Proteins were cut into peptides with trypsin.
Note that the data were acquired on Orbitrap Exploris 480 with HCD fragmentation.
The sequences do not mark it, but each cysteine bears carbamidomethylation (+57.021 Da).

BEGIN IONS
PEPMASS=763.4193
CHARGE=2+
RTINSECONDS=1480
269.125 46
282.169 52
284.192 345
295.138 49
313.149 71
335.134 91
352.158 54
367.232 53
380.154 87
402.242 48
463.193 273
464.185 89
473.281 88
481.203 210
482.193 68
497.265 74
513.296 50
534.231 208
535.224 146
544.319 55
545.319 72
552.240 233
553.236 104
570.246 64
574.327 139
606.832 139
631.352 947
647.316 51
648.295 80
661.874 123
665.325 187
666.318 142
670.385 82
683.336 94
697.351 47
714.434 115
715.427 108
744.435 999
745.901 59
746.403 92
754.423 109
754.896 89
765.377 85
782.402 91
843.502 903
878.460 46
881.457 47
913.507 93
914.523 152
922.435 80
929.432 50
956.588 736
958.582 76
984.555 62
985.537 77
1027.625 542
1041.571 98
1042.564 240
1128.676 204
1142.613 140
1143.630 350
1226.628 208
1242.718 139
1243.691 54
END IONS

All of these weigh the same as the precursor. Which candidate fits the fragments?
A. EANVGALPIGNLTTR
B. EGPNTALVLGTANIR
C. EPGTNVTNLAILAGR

B - EGPNTALVLGTANIR. Totals of matched b and y ions: 0 for A, 14 for B and 2 for C.

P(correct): 99%
What each peak is: {"402.242": "y3", "473.281": "y4", "574.327": "y5", "631.352": "y6", "744.435": "y7", "843.502": "y8", "956.588": "y9", "1027.625": "y10", "1128.676": "y11", "1242.718": "y12", "670.385": "y13++", "570.246": "b6", "683.336": "b7", "782.402": "b8", "661.874": "y13-NH3++", "380.154": "b4-H2O", "481.203": "b5-H2O", "482.193": "b5-NH3", "552.240": "b6-H2O", "665.325": "b7-H2O", "666.318": "b7-NH3", "765.377": "b8-NH3", "878.460": "b9-NH3", "754.423": "p-H2O++", "754.896": "p-NH3++", "269.125": "int GPN", "295.138": "int PNT-H2O", "313.149": "int PNT"}